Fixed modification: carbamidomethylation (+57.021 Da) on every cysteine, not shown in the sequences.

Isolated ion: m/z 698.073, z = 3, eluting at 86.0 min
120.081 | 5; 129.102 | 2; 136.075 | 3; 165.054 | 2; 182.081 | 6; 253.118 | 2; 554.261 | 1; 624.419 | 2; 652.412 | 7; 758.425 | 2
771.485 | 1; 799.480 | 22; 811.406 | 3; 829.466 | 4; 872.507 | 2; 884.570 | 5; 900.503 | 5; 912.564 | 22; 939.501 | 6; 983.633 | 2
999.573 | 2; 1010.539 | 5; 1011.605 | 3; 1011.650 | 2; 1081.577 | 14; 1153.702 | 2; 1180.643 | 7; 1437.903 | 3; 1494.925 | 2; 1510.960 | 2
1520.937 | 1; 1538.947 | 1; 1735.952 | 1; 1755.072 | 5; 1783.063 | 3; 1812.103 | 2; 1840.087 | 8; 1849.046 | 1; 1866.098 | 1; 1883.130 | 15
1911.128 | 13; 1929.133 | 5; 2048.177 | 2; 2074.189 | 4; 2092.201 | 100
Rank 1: (ac)-ALLRGVFIVAAKRTPFGAY [99%]
Modifications: acetylation on the N-terminus
Formula: C100H158N26O23
Explained intensity: 87%
Backbone bonds with an ion: 12 of 18
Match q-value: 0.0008
Residues whose order the peaks leave open: A1-V6, P15-F16
Fragment annotation:
* 120.081 = Imm-F
* 136.075 = Imm-Y
* 182.081 = y1+
* 253.118 = y2+
* 554.261 = y5+
* 624.419 = a6+
* 652.412 = b6+
* 771.485 = a7+
* 799.480 = b7+
* 811.406 = y7+
* 884.570 = a8+
* 912.564 = b8+
* 939.501 = y8+
* 1010.539 = y9+
* 1081.577 = y10+
* 1153.702 = b11+
* 1180.643 = y11+
* 1437.903 = b13+
* 1510.960 = a14+
* 1520.937 = b14-H2O+
* 1538.947 = b14+
* 1735.952 = y16-NH3+
* 1755.072 = a16+
* 1783.063 = b16+
* 1812.103 = a17+
* 1840.087 = b17+
* 1849.046 = y17-NH3+
* 1883.130 = a18+
* 1911.128 = b18+
* 2092.201 = prec+

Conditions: Sample origin: Mus musculus. These are peptides measured without any protease digest. Spectrometer: Q Exactive.